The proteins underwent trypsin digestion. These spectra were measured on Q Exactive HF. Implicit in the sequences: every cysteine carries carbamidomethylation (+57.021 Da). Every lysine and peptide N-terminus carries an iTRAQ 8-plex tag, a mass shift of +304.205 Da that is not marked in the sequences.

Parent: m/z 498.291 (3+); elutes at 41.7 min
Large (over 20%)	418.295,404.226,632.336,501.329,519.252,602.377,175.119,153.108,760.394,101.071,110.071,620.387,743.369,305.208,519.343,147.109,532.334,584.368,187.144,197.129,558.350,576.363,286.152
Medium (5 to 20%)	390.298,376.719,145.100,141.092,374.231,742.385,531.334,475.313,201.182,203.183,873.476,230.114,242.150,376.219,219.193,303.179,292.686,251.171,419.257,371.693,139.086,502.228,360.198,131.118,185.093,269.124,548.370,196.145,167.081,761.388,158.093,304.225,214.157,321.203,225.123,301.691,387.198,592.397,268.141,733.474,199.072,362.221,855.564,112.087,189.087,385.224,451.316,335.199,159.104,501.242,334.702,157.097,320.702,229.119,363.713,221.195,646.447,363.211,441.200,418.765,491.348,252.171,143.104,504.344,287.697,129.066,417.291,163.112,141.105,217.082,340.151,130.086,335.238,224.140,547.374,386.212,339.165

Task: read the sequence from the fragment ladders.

Precursor at m/z 498.291 and 3+, hence neutral mass 1491.851 Da.

y series, read from the C-terminus, beginning at water plus a proton (19.018):
y1 175.119: +156.101 = R
y2 303.179: +128.060 = Q
y3 404.226: +101.047 = T
y4 519.252: +115.026 = D
y5 632.336: +113.084 = L/I
y6 760.394: +128.058 = Q
y7 873.476: +113.082 = L/I
Subtracting the last y ion from MH+: 619.38 = a gap, left open

For the b series, read from the N-terminus and start from a proton (1.007):
b1 418.295: +417.288 = L/I with the terminal +304.21
b2 519.343: +101.048 = T
b3 620.387: +101.044 = T
b4 733.474: +113.087 = L/I

Result: LTTLQLDTQR, 1491.856 Da (calculated). The masses do not tell L from I, so that choice is not read from the ladders.

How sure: 99%
Annotated peaks: [(101.071, "imm Q"), (112.087, "imm R-NH3"), (158.093, "y1-NH3+"), (175.119, "y1+"), (189.087, "int(DT-CO)"), (199.072, "int(DT-H2O)"), (214.157, "int(LQ-CO)"), (217.082, "int(DT)"), (229.119, "int(LD)"), (230.114, "int(TQ)"), (242.150, "int(LQ)"), (286.152, "y2-NH3+"), (303.179, "y2+"), (371.693, "y6-H2O++"), (386.212, "y3-H2O+"), (387.198, "y3-NH3+"), (390.298, "a1+"), (404.226, "y3+"), (418.295, "b1+"), (491.348, "a2+"), (501.242, "y4-H2O+"), (501.329, "b2-H2O+"), (502.228, "y4-NH3+"), (519.252, "y4+"), (519.343, "b2+"), (592.397, "a3+"), (602.377, "b3-H2O+"), (620.387, "b3+"), (632.336, "y5+"), (733.474, "b4+"), (742.385, "y6-H2O+"), (743.369, "y6-NH3+"), (760.394, "y6+"), (873.476, "y7+")]